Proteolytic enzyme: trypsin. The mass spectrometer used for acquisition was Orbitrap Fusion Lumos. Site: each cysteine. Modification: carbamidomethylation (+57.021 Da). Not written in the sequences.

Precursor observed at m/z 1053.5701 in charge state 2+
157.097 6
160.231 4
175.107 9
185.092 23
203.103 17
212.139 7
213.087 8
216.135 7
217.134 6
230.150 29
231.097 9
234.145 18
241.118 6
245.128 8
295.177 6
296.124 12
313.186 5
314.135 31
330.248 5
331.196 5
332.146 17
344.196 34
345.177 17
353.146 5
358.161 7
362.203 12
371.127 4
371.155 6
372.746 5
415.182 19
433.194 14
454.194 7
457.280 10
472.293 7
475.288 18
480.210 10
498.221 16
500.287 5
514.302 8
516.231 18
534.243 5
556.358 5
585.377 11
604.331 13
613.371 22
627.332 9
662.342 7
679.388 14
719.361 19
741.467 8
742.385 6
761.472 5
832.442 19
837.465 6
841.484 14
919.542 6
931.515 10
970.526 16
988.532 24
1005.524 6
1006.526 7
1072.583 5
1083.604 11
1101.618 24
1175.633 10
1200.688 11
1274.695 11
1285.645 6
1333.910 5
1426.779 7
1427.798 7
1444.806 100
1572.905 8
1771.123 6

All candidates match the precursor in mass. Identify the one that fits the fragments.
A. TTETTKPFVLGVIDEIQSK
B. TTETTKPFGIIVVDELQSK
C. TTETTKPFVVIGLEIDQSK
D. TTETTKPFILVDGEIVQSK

A

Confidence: almost certain, 99%
Peak annotations:
234.145 y_2
362.203 y_3
475.288 y_4
604.331 y_5
719.361 y_6
832.442 y_7
931.515 y_8
988.532 y_9
1101.618 y_10
1200.688 y_11
1444.806 y_13
1572.905 y_14
203.103 b_2
332.146 b_3
433.194 b_4
534.243 b_5
662.342 b_6
1005.524 b_9
1175.633 b_11
1274.695 b_12
216.135 y_2-H2O
344.196 y_3-H2O
345.177 y_3-NH3
457.280 y_4-H2O
970.526 y_9-H2O
1083.604 y_10-H2O
185.092 b_2-H2O
314.135 b_3-H2O
415.182 b_4-H2O
516.231 b_5-H2O
175.107 a_2
157.097 internal-GV
212.139 internal-TK-H2O
213.087 internal-TE-H2O
217.134 internal-PF-CO
230.150 internal-TK
231.097 internal-TE
245.128 internal-PF
313.186 internal-TTK-H2O
331.196 internal-TTK
358.161 internal-IDE
472.293 internal-KPFV
514.302 internal-PFVLG
613.371 internal-PFVLGV
1006.526 b_9 isotope